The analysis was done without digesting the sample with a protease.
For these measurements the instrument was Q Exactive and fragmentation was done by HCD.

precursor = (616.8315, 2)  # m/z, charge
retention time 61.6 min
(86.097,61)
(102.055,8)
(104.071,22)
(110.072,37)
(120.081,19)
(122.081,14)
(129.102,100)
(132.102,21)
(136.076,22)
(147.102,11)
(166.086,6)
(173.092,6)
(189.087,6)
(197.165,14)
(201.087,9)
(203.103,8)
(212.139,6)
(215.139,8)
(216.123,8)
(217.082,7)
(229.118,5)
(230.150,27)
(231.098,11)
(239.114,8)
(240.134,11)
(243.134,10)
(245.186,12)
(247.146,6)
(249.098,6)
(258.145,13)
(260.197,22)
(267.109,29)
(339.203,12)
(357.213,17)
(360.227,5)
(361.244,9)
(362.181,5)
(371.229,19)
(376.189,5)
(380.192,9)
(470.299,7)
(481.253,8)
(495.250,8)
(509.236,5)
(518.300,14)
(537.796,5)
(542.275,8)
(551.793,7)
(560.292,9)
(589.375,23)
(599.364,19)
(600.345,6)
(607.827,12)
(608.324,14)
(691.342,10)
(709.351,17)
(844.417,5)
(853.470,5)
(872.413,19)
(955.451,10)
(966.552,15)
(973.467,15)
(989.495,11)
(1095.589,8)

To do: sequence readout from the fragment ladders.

Precursor record: m/z 616.8315 | charge 2+ | neutral mass 1231.648 Da.

The y ions, taken from the C-terminus, build up from water plus a proton (19.018):
y1 132.102: +113.084 = L/I
y2 260.197: +128.095 = K
y3 361.244: +101.047 = T
y ion 853.470: +492.226 = an open gap
y ion 966.552: +113.082 = L/I
y ion 1095.589: +129.037 = E
Subtracting the last y ion from MH+: 137.07 = H

The b series is read from the N-terminus and starts from a proton (1.007):
b2 267.109: +266.102 = a gap (could be E + H, in either order)
b3 380.192: +113.083 = L/I
b4 509.236: +129.044 = E
b6 709.351: +200.115 = a gap (could be L/I + S, or T + V, in either order)
b7 872.413: +163.062 = Y
b8 973.467: +101.054 = T
What remains between the final b ion and the whole peptide (MH+, less water)? 241.18 = a gap (could be K + L/I, in either order)

Reading, N- to C-terminus: HELE[200.115]YTKL (unresolved stretches are given as masses). Read L as L or I.

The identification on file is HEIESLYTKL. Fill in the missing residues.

The gap of 200.115 is SL, calculated 200.116.
The peptide's calculated mass is 1231.645 Da.

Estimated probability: 0.99
Assignments: 86.097 -> imm. L/I | 102.055 -> imm. E | 110.072 -> imm. H | 132.102 -> y1 | 136.076 -> imm. Y | 189.087 -> internal ES-CO | 212.139 -> internal TK-H2O | 215.139 -> internal EI-CO | 217.082 -> internal ES | 230.150 -> internal TK | 239.114 -> a2 | 243.134 -> internal EI | 249.098 -> b2-H2O | 260.197 -> y2 | 267.109 -> b2 | 361.244 -> y3 | 362.181 -> b3-H2O | 380.192 -> b3 | 509.236 -> b4 | 542.275 -> b9-H2O^2 | 607.827 -> precursor-H2O^2 | 608.324 -> precursor-H2O^2 M+1 | 691.342 -> b6-H2O | 709.351 -> b6 | 844.417 -> a7 | 853.470 -> y7 | 872.413 -> b7 | 955.451 -> b8-H2O | 966.552 -> y8 | 973.467 -> b8 | 1095.589 -> y9